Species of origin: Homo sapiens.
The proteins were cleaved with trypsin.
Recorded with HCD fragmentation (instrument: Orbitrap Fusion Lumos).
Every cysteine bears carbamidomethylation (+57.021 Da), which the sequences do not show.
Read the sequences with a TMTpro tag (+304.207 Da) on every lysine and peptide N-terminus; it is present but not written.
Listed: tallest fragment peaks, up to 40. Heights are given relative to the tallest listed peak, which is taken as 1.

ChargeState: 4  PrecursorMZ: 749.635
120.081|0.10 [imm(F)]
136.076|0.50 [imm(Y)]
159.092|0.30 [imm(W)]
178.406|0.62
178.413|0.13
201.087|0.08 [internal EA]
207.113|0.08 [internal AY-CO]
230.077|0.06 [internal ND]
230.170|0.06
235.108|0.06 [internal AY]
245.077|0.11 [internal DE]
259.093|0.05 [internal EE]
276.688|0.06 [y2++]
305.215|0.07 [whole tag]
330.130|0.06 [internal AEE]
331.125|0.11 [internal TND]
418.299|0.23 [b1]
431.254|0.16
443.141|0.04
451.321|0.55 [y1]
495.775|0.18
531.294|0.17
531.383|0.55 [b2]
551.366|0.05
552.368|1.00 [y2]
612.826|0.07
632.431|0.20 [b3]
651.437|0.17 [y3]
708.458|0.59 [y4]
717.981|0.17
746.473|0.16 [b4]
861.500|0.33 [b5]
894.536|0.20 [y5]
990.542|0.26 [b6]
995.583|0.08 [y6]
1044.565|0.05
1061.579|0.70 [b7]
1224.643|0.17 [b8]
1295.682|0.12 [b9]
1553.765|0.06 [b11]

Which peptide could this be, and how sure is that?
LITNDEAYAEEFGNETWGVTK, probability 0.99